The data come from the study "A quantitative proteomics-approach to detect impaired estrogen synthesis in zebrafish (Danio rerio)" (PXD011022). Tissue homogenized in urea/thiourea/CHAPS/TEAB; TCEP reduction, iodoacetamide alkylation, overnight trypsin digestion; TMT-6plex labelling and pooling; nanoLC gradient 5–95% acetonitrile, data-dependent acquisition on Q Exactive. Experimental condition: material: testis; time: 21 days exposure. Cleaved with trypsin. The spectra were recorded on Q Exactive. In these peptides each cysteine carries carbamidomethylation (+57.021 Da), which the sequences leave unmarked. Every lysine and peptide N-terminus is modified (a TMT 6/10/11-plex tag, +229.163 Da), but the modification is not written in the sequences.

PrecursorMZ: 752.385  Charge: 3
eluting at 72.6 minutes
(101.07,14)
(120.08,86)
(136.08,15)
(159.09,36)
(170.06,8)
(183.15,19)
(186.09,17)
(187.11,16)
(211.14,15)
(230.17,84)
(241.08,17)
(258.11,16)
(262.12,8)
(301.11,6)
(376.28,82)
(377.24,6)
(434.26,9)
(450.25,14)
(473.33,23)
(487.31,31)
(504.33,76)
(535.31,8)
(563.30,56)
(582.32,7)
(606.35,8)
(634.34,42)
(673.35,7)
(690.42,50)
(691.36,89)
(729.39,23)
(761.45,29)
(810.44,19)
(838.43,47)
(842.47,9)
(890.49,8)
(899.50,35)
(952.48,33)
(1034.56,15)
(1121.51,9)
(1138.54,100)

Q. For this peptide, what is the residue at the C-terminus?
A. Lysine, K.

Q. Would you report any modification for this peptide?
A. Yes (deamidation on Q3).

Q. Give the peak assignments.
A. 376.28 is y1+ | 504.33 is y2+ | 690.42 is y3+ | 761.45 is y4+ | 890.49 is y5+ | 377.24 is b1+ | 434.26 is b2+ | 563.30 is b3+ | 634.34 is b4+ | 691.36 is b5+ | 838.43 is b6+ | 952.48 is b7+ | 1138.54 is b9+ | 487.31 is y2-NH3+ | 673.35 is b5-H2O+ | 1121.51 is b9-NH3+ | 535.31 is a3+ | 606.35 is a4+ | 810.44 is a6+ | 186.09 is int NA | 258.11 is int QE | 262.12 is int FN | 301.11 is int NAD | 101.07 is imm Q | 120.08 is imm F | 159.09 is imm W | 230.17 is tag ion

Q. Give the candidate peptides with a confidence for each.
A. FGQ[Deamidated]AGFNADVQEAWQK (confidence 99%)

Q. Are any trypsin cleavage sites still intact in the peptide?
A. Missed cleavages: none.